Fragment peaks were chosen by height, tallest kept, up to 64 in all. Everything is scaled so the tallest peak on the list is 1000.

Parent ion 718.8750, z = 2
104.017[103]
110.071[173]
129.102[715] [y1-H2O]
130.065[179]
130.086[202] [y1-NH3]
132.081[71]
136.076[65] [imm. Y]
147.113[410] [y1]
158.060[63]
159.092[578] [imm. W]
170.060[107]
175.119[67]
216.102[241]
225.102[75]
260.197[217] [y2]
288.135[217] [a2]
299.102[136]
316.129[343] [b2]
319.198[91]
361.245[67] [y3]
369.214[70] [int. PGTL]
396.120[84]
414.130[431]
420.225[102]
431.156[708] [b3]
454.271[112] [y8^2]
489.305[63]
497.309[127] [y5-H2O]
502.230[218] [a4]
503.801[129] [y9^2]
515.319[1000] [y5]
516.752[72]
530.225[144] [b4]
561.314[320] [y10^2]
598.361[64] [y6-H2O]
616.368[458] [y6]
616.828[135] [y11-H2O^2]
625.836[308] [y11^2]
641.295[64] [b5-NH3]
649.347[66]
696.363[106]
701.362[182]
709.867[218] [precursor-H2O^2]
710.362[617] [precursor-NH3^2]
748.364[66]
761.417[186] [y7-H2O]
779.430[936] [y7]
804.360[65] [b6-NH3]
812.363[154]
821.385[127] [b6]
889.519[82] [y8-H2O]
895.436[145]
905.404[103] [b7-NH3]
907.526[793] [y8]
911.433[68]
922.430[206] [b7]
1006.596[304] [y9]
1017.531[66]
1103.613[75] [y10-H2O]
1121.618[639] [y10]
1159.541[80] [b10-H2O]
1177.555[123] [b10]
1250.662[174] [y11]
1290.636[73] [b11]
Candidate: WEDVKYTPGTLK, 99%
PTMs: none; Monoisotopic mass: 1435.7347 Da; Precursor mass error: +0.5 ppm; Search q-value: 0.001; Protein match: Glycoside hydrolase family 2 sugar binding (Amuc_0290, B2UMS6); Location: 838-849; Termini: one end was not made by the enzyme

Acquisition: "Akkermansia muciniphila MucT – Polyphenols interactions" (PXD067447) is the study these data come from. The sample analysed here came from Akkermansia muciniphila ATCC BAA-835. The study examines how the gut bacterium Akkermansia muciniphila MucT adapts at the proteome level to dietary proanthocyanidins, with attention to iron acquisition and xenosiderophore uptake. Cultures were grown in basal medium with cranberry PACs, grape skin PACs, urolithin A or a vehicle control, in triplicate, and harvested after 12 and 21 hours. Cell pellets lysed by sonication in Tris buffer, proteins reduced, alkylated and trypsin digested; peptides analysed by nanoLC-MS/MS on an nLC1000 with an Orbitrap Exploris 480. Sample conditions: strain: MucT (ATCC BAA-835); material: cells; medium: basal medium; treatment: vehicle control; time: 12 h. Digestion: trypsin. Precursors were fragmented using HCD; instrument: Orbitrap Exploris 480.